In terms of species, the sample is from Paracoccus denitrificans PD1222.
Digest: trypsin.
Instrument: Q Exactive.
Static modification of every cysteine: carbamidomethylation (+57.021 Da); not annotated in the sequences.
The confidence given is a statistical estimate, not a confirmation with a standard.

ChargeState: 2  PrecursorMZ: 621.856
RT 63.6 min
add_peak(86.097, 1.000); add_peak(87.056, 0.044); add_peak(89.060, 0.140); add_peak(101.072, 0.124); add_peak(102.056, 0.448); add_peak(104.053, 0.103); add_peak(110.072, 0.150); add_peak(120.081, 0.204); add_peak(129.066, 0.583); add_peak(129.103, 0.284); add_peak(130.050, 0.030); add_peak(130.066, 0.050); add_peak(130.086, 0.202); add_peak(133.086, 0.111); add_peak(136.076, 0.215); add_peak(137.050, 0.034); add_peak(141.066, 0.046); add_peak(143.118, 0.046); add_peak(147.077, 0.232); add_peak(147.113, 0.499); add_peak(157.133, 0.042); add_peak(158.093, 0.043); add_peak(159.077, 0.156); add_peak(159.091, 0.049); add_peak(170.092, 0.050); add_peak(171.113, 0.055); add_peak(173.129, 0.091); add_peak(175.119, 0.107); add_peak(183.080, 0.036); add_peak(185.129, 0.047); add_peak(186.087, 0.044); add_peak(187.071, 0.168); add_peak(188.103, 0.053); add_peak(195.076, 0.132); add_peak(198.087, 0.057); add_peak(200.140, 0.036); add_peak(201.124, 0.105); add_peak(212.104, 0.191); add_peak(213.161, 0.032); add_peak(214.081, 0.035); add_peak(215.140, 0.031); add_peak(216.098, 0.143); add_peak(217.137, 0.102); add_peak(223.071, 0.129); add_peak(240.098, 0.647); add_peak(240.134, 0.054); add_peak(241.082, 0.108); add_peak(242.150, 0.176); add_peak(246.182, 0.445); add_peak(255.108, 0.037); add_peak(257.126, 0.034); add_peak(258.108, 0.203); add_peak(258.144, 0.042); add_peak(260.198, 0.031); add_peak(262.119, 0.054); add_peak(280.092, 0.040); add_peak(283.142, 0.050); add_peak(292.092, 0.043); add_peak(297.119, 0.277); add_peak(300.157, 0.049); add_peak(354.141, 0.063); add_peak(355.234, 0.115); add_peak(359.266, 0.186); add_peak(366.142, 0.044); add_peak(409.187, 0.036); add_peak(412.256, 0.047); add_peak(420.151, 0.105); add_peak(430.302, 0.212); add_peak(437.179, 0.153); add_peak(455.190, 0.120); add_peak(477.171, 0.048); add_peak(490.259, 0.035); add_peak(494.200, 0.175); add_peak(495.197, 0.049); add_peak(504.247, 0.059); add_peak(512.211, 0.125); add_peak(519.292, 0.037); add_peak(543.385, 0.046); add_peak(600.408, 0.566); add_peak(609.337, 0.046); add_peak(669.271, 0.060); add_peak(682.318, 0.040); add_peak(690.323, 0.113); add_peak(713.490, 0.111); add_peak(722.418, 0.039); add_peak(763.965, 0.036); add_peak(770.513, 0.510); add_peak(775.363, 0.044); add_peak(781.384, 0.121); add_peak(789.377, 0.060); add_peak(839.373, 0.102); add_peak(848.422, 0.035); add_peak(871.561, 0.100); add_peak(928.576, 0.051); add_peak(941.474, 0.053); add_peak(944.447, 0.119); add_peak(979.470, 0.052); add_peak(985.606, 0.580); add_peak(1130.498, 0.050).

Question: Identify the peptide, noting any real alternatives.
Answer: EQGGTGLGLAIVK, probability 0.99

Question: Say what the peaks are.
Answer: 86.097 Imm-L/I, 101.072 Imm-Q, 102.056 a(1), 129.103 y(1)-H2O, 130.086 y(1)-NH3, 141.066 int. GT-H2O, 143.118 int. GL-CO, 147.113 y(1), 157.133 int. LA-CO, 158.093 int. QG-CO, 159.077 int. GT, 171.113 int. GL, 185.129 int. LA, 186.087 int. QG, 198.087 int. GGT-H2O, 213.161 int. IV, 216.098 int. GGT, 240.098 b(2)-H2O, 241.082 b(2)-NH3, 242.150 int. GLA, 246.182 y(2), 258.108 b(2), 297.119 b(3)-H2O, 354.141 b(4)-H2O, 355.234 int. LGLA, 359.266 y(3), 430.302 y(4), 455.190 b(5)-H2O, 512.211 b(6)-H2O, 543.385 y(5), 600.408 y(6), 682.318 b(8)-H2O, 713.490 y(7), 770.513 y(8), 871.561 y(9), 928.576 y(10), 985.606 y(11)